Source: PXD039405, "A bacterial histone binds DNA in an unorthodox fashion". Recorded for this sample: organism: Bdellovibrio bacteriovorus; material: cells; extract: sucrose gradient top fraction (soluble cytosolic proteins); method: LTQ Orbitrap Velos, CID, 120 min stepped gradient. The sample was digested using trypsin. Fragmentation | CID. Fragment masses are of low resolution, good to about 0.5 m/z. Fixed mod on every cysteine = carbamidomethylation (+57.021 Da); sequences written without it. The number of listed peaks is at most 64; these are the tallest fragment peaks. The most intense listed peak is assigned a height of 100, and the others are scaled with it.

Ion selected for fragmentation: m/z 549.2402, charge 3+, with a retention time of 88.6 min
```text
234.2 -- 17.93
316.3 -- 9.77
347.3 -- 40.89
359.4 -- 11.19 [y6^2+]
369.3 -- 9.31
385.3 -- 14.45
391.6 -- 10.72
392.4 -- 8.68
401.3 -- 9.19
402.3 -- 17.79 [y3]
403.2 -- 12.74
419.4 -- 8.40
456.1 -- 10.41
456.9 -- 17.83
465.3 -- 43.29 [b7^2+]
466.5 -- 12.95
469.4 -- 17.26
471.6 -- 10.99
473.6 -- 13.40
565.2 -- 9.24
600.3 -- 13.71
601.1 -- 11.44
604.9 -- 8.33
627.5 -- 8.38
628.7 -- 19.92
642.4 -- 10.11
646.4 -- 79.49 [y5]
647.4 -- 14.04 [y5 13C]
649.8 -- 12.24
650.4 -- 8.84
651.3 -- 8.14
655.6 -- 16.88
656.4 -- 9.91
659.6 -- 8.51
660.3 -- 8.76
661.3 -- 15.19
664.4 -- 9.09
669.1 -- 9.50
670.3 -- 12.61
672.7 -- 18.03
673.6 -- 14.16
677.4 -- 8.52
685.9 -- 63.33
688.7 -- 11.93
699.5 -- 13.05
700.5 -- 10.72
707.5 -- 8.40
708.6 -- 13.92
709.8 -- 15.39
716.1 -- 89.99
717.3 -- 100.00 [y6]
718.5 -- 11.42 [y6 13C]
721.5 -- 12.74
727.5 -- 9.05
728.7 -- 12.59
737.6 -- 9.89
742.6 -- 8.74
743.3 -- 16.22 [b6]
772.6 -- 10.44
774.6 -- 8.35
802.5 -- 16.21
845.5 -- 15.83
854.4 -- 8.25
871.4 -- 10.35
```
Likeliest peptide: NDNHDFWADENLR (confidence 0.90)
Molecular formula: C70H96N22O25
Intensity explained: 26%
Protein match: Tyrosine protein phosphatase (B9G79_14630, A0A1Z3NB65)
Neutral mass: 1644.699 Da